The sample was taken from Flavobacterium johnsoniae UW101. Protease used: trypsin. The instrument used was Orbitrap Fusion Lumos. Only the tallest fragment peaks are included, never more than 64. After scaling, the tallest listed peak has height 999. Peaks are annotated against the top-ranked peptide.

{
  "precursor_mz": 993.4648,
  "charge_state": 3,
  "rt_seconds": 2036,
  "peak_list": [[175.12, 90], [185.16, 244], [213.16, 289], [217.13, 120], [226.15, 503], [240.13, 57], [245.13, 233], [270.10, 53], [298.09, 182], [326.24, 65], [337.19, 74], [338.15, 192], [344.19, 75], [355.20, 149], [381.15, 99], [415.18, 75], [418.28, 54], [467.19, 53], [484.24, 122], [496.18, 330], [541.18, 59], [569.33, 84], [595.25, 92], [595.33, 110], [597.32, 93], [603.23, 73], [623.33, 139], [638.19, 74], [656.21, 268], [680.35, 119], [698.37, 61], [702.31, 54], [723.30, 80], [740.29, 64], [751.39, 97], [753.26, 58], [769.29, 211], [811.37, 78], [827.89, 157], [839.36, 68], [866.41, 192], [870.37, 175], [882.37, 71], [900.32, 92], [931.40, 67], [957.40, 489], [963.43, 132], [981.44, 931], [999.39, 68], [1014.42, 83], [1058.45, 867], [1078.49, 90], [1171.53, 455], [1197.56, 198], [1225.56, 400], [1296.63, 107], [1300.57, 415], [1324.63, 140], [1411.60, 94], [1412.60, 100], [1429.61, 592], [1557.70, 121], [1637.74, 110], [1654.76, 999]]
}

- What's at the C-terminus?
  Arginine (R)

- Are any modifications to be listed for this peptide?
  Yes, the peptide bears carbamidomethylation on C4 and dioxidation on M24.

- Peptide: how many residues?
  Residue count: 25.

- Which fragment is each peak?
  175.12 y1 | 185.16 a2 | 213.16 b2 | 217.13 int(PF-CO) | 226.15 int(PK) | 245.13 int(PF) | 270.10 int(C(cam)H-CO) | 298.09 int(C(cam)H) | 326.24 b3 | 337.19 int(PKE-H2O) | 338.15 y2 | 344.19 int(PFV) | 355.20 int(PKE) | 381.15 int(HGAD) | 467.19 y3 | 484.24 int(PKEE) | 595.25 y4 | 595.33 a5 | 597.32 int(PKEEI) | 623.33 b5 | 680.35 b6 | 698.37 int(PKEEIT) | 723.30 y5 | 751.39 b7 | 827.89 y13^2+ | 866.41 b8 | 870.37 y6 | 957.40 y7 | 963.43 b9-H2O | 981.44 b9 | 1058.45 y8 | 1078.49 b10 | 1171.53 y9 | 1197.56 a11 | 1225.56 b11 | 1296.63 a12 | 1300.57 y10 | 1324.63 b12 | 1411.60 y11-H2O | 1412.60 y11-NH3 | 1429.61 y11 | 1557.70 y12 | 1637.74 y13-NH3 | 1654.76 y13

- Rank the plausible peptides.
  VLIC(cam)HGADDPFVPKEEITSFQQEM(diox)R
Estimated confidence: probable

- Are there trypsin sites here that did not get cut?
  1, on the C-terminal side of K14.

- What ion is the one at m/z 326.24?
  The peak at m/z 326.24 is assigned to b3, which represents the first 3 residues (VLI), charge 1+.

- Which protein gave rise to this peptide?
  Dienelactone hydrolase (Fjoh_4659, A5FAV7), residues 178 to 202.